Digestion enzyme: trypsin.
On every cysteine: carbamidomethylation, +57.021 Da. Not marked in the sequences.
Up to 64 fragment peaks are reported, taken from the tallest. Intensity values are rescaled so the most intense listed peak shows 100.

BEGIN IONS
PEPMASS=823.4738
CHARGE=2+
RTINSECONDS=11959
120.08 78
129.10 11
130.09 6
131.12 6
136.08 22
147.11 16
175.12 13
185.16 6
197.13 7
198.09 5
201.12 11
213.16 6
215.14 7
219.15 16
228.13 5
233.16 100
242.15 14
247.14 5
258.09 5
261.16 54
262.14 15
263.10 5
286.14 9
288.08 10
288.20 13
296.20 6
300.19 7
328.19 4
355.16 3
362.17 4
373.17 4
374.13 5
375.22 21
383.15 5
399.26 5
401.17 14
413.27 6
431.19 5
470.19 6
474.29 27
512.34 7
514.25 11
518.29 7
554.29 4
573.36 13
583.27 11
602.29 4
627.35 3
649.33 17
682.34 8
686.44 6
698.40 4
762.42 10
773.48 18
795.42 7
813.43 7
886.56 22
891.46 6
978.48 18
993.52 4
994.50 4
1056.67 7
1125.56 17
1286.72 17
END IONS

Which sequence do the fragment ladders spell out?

Precursor m/z 823.4738 at 2+ works out to 1644.933 Da neutral mass.

y ions read from the C-terminal end; the starting point is water plus a proton (19.018):
y1 147.11: +128.09 = K
y2 262.14: +115.03 = D
y3 375.22: +113.08 = L/I
y4 474.29: +99.07 = V
y5 573.36: +99.07 = V
y6 686.44: +113.08 = L/I
y7 773.48: +87.04 = S
y8 886.56: +113.08 = L/I
y10 1056.67: +170.11 = a mass that would fit A + V, or G + L/I
y12 1286.72: +230.05 = maybe D + D
MH+ minus the last y ion: 359.22 = a gap, not read here

Sequence with mass gaps: (359.22 Da)(230.05 Da)(170.11 Da)LSLVVLDK. Each L may be isoleucine.

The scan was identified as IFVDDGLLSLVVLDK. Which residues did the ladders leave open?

- IFV: calculated 359.221, observed 359.22
- DD: calculated 230.054, observed 230.05
- GL: calculated 170.106, observed 170.11
Total: 1644.934 Da calculated, 1644.933 Da from the precursor.

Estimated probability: 0.99
What each peak is: immonium F = 120.08; y1-18 = 129.10; y1-17 = 130.09; y1 = 147.11; int(LV-28) = 185.16; int(LS) = 201.12; int(LV) = 213.16; int(FV-28) = 219.15; a2 = 233.16; int(FV) = 247.14; b2 = 261.16; y2 = 262.14; int(DGL) = 286.14; int(DDG) = 288.08; int(SLV) = 300.19; int(VLD) = 328.19; int(FVD) = 362.17; y3 = 375.22; int(SLVV) = 399.26; int(DDGL) = 401.17; int(LSLV) = 413.27; y4 = 474.29; y5 = 573.36; y6 = 686.44; y7 = 773.48; y8 = 886.56; y10 = 1056.67; y12 = 1286.72